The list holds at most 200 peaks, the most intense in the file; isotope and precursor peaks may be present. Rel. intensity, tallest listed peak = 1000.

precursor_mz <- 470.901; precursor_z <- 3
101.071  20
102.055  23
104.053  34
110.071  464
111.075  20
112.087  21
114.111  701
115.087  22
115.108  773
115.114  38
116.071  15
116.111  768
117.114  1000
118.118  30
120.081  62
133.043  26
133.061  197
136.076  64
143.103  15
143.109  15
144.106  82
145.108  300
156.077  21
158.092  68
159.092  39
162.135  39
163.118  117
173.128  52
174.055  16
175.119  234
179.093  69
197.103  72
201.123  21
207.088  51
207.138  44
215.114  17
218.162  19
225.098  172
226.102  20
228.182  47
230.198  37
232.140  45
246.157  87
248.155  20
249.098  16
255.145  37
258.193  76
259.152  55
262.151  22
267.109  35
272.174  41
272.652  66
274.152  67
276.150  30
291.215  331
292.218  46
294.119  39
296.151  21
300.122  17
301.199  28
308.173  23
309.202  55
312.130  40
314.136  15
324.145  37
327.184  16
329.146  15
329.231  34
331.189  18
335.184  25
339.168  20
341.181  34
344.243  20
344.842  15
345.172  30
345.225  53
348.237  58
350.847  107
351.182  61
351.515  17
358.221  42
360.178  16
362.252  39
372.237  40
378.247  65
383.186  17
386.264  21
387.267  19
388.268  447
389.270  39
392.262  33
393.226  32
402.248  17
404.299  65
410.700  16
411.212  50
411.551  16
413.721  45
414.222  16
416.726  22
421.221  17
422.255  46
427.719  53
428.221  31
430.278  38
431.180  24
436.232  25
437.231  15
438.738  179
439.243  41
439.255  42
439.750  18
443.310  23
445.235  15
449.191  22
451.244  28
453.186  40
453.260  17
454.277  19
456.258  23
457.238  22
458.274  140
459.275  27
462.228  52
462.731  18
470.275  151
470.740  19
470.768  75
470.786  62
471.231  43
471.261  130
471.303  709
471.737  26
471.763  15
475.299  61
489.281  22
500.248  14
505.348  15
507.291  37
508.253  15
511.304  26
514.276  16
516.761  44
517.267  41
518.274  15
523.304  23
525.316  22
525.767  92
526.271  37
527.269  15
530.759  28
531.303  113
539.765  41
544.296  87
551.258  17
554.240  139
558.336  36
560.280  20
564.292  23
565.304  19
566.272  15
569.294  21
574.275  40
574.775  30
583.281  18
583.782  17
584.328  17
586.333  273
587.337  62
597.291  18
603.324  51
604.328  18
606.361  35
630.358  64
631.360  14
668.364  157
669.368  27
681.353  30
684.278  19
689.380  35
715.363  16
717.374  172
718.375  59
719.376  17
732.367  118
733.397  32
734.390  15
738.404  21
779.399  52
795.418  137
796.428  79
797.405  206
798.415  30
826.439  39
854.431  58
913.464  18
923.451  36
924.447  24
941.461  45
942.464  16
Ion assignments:
y1 133.06
b1 258.19
b2 329.23
b3 458.27
b4 586.33
b5 717.37
b6 854.43
b6^2 427.72
b7 941.46
b8^2 539.77
b9^2 583.28
b7-H2O 923.45
b7-H2O^2 462.23
b8-H2O^2 530.76
b9-H2O^2 574.28
a1 230.20
a3 430.28
a4 558.34
a5 689.38
a6 826.44
a7 913.46
internal-SHS-H2O 294.12
internal-SHS 312.13
internal-AEQ 329.15
internal-HSHS 449.19
imm Q 101.07
imm E 102.06
imm M 104.05
imm H 110.07
tag ion 145.11
reporter ion 114.11
reporter ion 115.11
reporter ion 115.11
reporter ion 116.11
reporter ion 117.11
imm H 13C 111.08
reporter ion 13C 118.12
b6^2 13C 428.22
b3 13C 459.28
b7-H2O^2 13C 462.73
b9-H2O^2 13C 574.78
b9^2 13C 583.78
b4 13C 587.34
b5 13C 718.38
b5 13C2 719.38
b7-H2O 13C 924.45
b7 13C 942.46
First choice: (+144.10)-IAEQMHSHSIN (99%)
Modifications: an iTRAQ 4-plex tag on the N-terminus
Monoisotopic mass: 1409.6843 Da
Matched intensity: 43%
Backbone bonds with an ion: 10 of 10
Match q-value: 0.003
Source protein: ATP-dependent 6-phosphofructokinase, platelet type (Pfkp, Q9WUA3)
Cleavage: one end was not made by the enzyme

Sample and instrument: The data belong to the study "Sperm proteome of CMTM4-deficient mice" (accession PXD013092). The material is from Mus musculus. The sample: material: sperm; itraq mix: Cmtm4 knockout and wild type. Digestion protease: trypsin. Data acquired on Q Exactive.